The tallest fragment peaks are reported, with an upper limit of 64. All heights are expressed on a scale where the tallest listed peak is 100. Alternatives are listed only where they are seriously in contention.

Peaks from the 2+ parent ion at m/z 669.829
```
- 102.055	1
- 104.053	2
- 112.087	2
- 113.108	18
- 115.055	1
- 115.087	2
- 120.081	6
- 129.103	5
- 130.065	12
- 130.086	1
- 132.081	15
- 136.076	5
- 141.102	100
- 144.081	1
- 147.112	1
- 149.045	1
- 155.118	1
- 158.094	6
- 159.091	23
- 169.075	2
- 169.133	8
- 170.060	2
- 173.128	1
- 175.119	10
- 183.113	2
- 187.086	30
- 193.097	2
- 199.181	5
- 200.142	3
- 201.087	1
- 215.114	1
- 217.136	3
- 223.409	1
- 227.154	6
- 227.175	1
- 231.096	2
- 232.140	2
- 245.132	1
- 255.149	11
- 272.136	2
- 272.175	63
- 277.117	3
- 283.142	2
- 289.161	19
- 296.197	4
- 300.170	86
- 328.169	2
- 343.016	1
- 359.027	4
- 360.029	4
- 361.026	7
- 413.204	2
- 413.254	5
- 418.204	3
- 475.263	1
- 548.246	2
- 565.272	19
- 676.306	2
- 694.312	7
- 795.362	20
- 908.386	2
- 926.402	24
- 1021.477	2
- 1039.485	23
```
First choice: IWLMTEFEGGR
Reliability: 0.99
PTMs: none | Formula: C61H91N15O17S | Calculated monoisotopic mass: 1337.6438 Da | Share of listed intensity explained: 56% | Backbone bonds with an ion: 9 of 10 | Source protein: Ribose 5-phosphate isomerase B (rpiB, A0A0B6AM41) | Location: 122-132 | Precursor neutral mass: 1337.643 Da | Order not shown by the fragments: I1-W2
Annotation: 102.055: imm(E) | 104.053: imm(M) | 112.087: imm(R-NH3) | 120.081: imm(F) | 158.094: y1-NH3 | 159.091: imm(W) | 175.119: y1 | 215.114: y2-NH3 | 217.136: internal LM-CO | 231.096: internal TE | 232.140: y2 | 245.132: internal LM | 272.136: y3-NH3 | 272.175: a2 | 277.117: internal EF | 283.142: y5^2+ | 289.161: y3 | 300.170: b2 | 413.254: b3 | 418.204: y4 | 548.246: y5-NH3 | 565.272: y5 | 676.306: y6-H2O | 694.312: y6 | 795.362: y7 | 908.386: y8-H2O | 926.402: y8 | 1021.477: y9-H2O | 1039.485: y9

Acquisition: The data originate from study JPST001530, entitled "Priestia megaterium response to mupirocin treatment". Derived from Priestia megaterium NBRC 15308 = ATCC 14581. Sample details: strain: NBRC 15308 (ATCC 14581). Protein cleavage by trypsin. The mass spectrometer was Q Exactive.